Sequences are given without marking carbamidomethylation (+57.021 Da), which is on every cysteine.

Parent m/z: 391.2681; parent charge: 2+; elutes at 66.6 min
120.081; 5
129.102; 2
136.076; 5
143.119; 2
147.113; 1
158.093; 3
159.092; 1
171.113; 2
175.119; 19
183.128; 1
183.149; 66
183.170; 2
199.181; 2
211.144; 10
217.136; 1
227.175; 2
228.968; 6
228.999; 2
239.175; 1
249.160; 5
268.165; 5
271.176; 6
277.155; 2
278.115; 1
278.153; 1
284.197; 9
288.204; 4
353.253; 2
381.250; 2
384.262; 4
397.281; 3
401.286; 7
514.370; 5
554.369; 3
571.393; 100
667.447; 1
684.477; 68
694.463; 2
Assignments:
  175.12 y1 +R
  288.20 y2 +L
  401.29 y3 +L
  514.37 y4 +L
  571.39 y5 +G
  684.48 y6 +L
  211.14 b2 +PL
  268.17 b3 +G
  381.25 b4 +L
  158.09 y1-NH3
  271.18 y2-NH3
  384.26 y3-NH3
  554.37 y5-NH3
  667.45 y6-NH3
  183.15 a2
  353.25 a4
  143.12 internal LG-CO
  171.11 internal LG
  199.18 internal LL-CO
  227.18 internal LL
  284.20 internal LGL
  397.28 internal LGLL
Peptide: PLGLLLR, probability 99%
Calculated mass: 780.5222 Da; Explained intensity: 90%; Neutral mass: 780.522 Da; Peptide ends: one end was not made by the enzyme; Residues whose order the peaks leave open: none

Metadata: Conditions of this sample: organism: Metallosphaera javensis; material: whole cells; treatment: none (host monoculture). The proteins underwent trypsin digestion. Fragmentation: HCD; instrument: Orbitrap Exploris 480.